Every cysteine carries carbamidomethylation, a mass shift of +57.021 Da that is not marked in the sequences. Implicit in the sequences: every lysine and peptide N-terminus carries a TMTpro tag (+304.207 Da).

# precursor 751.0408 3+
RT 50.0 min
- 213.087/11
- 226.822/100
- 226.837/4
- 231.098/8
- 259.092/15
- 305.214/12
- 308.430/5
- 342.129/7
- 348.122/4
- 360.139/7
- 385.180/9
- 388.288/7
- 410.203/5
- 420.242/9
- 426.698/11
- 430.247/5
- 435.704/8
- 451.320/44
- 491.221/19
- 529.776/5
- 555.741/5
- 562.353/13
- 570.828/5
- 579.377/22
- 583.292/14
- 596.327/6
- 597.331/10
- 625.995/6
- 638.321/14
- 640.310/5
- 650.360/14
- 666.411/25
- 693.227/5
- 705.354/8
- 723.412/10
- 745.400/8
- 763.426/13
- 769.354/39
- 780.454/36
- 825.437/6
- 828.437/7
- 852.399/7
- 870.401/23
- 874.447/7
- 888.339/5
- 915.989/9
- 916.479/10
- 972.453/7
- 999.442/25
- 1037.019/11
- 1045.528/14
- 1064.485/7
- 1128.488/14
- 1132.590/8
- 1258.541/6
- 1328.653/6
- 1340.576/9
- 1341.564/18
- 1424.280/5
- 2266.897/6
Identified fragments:
451.320: y1 +K
579.377: y2 +Q
666.411: y3 +S
780.454: y4 +N
583.292: b2 +MM[Oxidation]
640.310: b3 +G
769.354: b4 +E
870.401: b5 +T
999.442: b6 +E
1128.488: b7 +E
562.353: y2-NH3
763.426: y4-NH3
705.354: b4-CH4SO
852.399: b5-H2O
1064.485: b7-CH4SO
1340.576: b9-H2O
342.129: int(ETE-H2O)
360.139: int(ETE)
305.214: cleaved tag
Possible identities:
  MM[Oxidation]GETEEETLNSQK, probability 65%
  M[Oxidation]MGETEEETLNSQK, probability 30%
Protein: Chaperone protein HtpG (htpG, P61184)
Species: Bdellovibrio bacteriovorus
Neutral mass: 2250.101 Da

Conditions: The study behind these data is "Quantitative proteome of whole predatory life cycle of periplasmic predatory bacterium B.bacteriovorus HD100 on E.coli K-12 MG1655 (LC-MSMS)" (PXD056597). The sample material stems from Bdellovibrio bacteriovorus HD100. Cleavage enzyme: trypsin. Note that the instrument was Orbitrap Fusion Lumos.